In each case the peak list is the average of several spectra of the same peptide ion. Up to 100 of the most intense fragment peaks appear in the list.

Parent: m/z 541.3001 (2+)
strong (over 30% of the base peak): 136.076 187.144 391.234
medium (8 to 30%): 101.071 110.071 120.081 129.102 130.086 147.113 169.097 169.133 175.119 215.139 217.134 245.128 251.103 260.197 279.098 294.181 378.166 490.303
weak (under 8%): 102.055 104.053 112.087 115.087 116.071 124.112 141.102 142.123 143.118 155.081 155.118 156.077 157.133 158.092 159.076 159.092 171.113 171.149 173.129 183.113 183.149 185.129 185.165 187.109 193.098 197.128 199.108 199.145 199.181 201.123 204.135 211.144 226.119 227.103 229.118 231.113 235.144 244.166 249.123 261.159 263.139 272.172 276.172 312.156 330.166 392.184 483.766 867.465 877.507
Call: TLDYVVPFK, 99%
Chemical formula: C53H80N10O14
Monoisotopic mass: 1080.5855 Da
Intensity explained: 68%
Protein's organism: Escherichia coli
Order not fixed by the main ion series: T1-L2, Y4-V5
Peak assignments: 147.113 is y1 +K, 294.181 is y2 +F, 391.234 is y3 +P, 490.303 is y4 +V, 867.465 is y7 +DYV, 215.139 is b2 +TL, 330.166 is b3 +D, 129.102 is y1-H2O, 130.086 is y1-NH3, 276.172 is y2-H2O, 197.128 is b2-H2O, 312.156 is b3-H2O, 187.144 is a2, 171.149 is internal-VV-CO, 199.145 is internal-VV, 201.123 is internal-LD-CO, 217.134 is internal-PF-CO, 229.118 is internal-LD, 235.144 is internal-YV-CO, 245.128 is internal-PF, 251.103 is internal-DY-CO, 263.139 is internal-YV, 279.098 is internal-DY, 378.166 is internal-DYV, 392.184 is internal-LDY, 120.081 is imm F, 136.076 is imm Y

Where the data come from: Derived from Escherichia coli. The peptide ions were fragmented by HCD.